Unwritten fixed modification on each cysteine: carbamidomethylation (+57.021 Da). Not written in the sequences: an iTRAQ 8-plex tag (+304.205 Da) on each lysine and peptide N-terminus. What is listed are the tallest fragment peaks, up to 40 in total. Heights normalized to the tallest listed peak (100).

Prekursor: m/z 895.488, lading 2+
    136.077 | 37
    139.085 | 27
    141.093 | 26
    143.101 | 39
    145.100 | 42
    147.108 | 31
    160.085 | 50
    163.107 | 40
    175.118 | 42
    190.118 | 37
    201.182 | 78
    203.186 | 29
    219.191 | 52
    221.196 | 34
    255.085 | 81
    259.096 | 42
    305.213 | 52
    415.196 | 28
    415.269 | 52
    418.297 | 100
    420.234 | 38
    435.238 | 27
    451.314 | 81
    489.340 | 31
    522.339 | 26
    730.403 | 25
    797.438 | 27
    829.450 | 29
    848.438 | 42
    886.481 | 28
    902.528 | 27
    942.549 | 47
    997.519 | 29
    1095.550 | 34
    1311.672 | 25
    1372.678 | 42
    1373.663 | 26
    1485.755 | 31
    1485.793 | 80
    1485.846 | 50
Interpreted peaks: 175.118 = y(1) +R, 942.549 = y(8), 1372.678 = y(12), 418.297 = b(1) +L, 848.438 = b(5), 886.481 = precursor-H2O++, 305.213 = tag ion
Assignment: LGEEDIGLVQWAR
How sure: 90%
Alternatives: none close
Modifications: only the fixed ones | Molecular formula: C73[13C]7H128N21[15N]O24 | Monoisotopic mass: 1788.9677 Da | Bond coverage: 3 of 12 | Residues whose order the peaks leave open: G2-D5, I6-A12

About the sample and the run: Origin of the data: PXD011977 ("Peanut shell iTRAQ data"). Organism: Arachis hypogaea. Conditions of this sample: run type: fraction series; material: shell; extract: high-pH reversed-phase peptide fraction; itraq channels: mixed treatment conditions. Digestion: trypsin. Recorded on TripleTOF 5600.